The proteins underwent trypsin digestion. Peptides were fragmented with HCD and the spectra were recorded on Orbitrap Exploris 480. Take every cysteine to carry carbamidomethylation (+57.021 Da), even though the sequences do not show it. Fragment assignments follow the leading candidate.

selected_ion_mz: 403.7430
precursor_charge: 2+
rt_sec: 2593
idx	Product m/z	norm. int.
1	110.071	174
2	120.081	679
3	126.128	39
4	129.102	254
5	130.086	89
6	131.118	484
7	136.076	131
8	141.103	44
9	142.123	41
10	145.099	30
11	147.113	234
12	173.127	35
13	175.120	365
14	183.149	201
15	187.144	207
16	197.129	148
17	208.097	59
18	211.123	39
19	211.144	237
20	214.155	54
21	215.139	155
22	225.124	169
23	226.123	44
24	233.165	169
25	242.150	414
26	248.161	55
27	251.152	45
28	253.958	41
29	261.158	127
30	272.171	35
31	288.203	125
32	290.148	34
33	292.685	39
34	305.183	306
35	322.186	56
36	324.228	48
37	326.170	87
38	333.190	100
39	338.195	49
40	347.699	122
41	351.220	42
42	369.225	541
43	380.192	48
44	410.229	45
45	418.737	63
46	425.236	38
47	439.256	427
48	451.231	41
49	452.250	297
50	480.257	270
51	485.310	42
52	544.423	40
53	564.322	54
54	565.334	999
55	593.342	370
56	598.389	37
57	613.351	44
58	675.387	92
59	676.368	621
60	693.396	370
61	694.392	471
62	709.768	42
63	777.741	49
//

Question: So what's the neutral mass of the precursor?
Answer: Evaluating 2 × (m/z − 1.00728) gives 805.471 Da.

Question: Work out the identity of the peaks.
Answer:
y1 147.113
y2 248.161
y3 305.183
y4 452.250
y5 565.334
y6 693.396
b2 242.150
y1-H2O 129.102
y1-NH3 130.086
y6-H2O 675.387
y6-NH3 676.368
y6-H2O 2+ 338.195
b2-NH3 225.124
a2 214.155
LF-CO internal 233.165
LF internal 261.158
Imm-F 120.081

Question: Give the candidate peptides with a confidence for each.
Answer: LQLFGTK
ID confidence: 0.99

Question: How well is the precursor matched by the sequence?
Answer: We calculate m/z 403.7422, so the error is +2.1 ppm.

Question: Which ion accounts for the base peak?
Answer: Peak at m/z 565.334, assigned y5: the last 5 residues (LFGTK), charge 1+.

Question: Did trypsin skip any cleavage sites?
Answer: Zero.

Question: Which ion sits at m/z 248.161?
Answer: m/z 248.161, ion y2, the last 2 residues (TK), charge 1+.